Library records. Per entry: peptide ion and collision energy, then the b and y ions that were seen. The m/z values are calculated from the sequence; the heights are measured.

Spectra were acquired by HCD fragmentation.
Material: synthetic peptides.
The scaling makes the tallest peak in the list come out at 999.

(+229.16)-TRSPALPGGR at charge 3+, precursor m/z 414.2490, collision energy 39
175.119[350] "y1"
193.611[210] "y4(2+)"
232.140[20] "y2"
244.163[390] "b2(2+)"
287.679[90] "b3(2+)"
289.162[160] "y3"
331.218[40] "b1"
336.206[10] "b4(2+)"
371.724[210] "b5(2+)"
386.215[999] "y4"
428.266[240] "b6(2+)"
455.764[30] "y9(2+)"
476.793[30] "b7(2+)"
487.319[20] "b2"
499.299[130] "y5"
505.303[110] "b8(2+)"
533.814[90] "b9(2+)"
570.336[80] "y6"
667.389[240] "y7"
742.441[60] "b5"
754.421[90] "y8"
855.525[40] "b6"

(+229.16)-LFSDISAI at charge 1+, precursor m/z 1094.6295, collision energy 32
343.254[320] "b1"
490.323[210] "b2"
577.355[100] "b3"
692.382[999] "b4"
805.466[280] "b5"
892.498[290] "b6"
963.535[130] "b7"

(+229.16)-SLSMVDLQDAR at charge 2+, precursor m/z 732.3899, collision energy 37
175.119[360] "y1"
246.156[999] "y2"
317.202[180] "b1"
361.183[40] "y3"
430.286[110] "b2"
489.242[20] "y4"
517.318[160] "b3"
602.326[460] "y5"
648.359[210] "b4"
717.353[60] "y6"
747.427[130] "b5"
816.421[40] "y7"
862.454[589] "b6"
947.461[40] "y8"
975.538[90] "b7"
1034.494[110] "y9"
1103.597[50] "b8"
1147.578[70] "y10"
1218.624[230] "b9"
1289.661[80] "b10"

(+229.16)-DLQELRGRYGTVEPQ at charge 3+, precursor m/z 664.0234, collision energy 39
147.076[400] "y1"
244.129[999] "y2"
345.197[310] "b1"
458.281[130] "b2"
492.787[50] "b6(2+)"
521.298[10] "b7(2+)"
581.802[10] "y10(2+)"
586.340[190] "b3"
599.349[10] "b8(2+)"
638.344[250] "y11(2+)"
702.865[10] "y12(2+)"
709.391[10] "b10(2+)"
715.382[260] "b4"
759.915[50] "b11(2+)"
809.449[20] "b12(2+)"
823.436[100] "y14(2+)"
828.466[40] "b5"
873.970[40] "b13(2+)"
1006.495[30] "y9"

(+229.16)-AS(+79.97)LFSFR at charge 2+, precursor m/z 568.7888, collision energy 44
175.119[999] "y1"
301.207[360] "b1"
322.187[180] "y2"
409.219[160] "y3"
468.206[50] "b2"
556.288[150] "y4"
581.290[20] "b3"
669.372[130] "y5"
728.358[20] "b4"

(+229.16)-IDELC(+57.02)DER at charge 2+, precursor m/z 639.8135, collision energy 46
175.119[659] "y1"
304.162[999] "y2"
343.254[120] "b1"
419.188[30] "y3"
458.281[480] "b2"
579.219[30] "y4"
587.324[500] "b3"
692.303[80] "y5"
700.408[90] "b4"
821.346[130] "y6"
860.439[20] "b5"
936.373[40] "y7"
975.465[60] "b6"

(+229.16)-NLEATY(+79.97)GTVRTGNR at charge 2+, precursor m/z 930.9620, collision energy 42
175.119[160] "y1"
289.162[20] "y2"
344.213[999] "b1"
346.183[110] "y3"
447.231[140] "y4"
457.297[320] "b2"
552.253[10] "y9(2+)"
586.340[440] "b3"
603.332[10] "y5"
657.377[160] "b4"
707.850[10] "b10(2+)"
758.425[110] "b5"
803.448[30] "y7"
860.470[40] "y8"
1058.476[20] "b7"
1275.584[10] "y11"
1572.762[10] "b12"

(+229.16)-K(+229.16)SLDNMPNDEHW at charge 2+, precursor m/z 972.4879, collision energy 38
205.097[70] "y1"
342.156[959] "y2"
471.199[110] "y3"
574.331[420] "b6(2+)"
586.226[70] "y4"
587.428[440] "b1"
622.857[70] "b7(2+)"
674.460[240] "b2"
679.879[120] "b8(2+)"
737.392[999] "b9(2+)"
787.544[110] "b3"
797.321[270] "y6"
801.914[330] "b10(2+)"
870.443[70] "b11(2+)"
902.571[829] "b4"
1016.614[819] "b5"
1042.405[50] "y8"
1147.655[430] "b6"
1157.432[50] "y9"
1357.548[40] "y11"
1358.750[70] "b8"
1473.777[210] "b9"
1602.820[110] "b10"